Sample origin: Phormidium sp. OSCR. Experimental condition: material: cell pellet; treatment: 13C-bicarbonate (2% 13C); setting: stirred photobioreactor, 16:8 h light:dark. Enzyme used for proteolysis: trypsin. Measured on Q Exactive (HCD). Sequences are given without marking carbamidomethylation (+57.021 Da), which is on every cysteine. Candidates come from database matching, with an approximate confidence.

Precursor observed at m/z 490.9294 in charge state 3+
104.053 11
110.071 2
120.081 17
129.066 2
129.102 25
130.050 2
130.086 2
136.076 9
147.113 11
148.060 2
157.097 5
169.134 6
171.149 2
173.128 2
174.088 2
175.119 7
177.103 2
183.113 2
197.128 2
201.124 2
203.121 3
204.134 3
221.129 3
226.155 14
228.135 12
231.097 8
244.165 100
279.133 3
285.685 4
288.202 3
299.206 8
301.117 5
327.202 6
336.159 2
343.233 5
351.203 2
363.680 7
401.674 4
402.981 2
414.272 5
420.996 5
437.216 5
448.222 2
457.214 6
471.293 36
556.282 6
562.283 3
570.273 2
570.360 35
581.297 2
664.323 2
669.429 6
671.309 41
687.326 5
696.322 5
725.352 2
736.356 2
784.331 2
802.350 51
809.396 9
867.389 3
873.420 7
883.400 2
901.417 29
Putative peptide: DGQRVDMVVGAVPK
ID confidence: 99%
PTMs: none; Precursor mass error: +0.2 ppm; Cleavages seen: 11 of 13; Stretches of unproven order: D1-Q3
Fragment annotation:
147.11: y1
244.17: y2
343.23: y3
414.27: y4
471.29: y5
570.36: y6
285.69: y6++
669.43: y7
301.12: b3
457.21: b4
556.28: b5
671.31: b6
336.16: b6++
802.35: b7
401.67: b7++
901.42: b8
129.10: y1-H2O
130.09: y1-NH3
226.16: y2-H2O
883.40: b8-H2O
873.42: a8
129.07: internal GA
157.10: internal VG
169.13: internal VP-CO
197.13: internal VP
228.14: internal VGA
327.20: internal VVGA
104.05: M immonium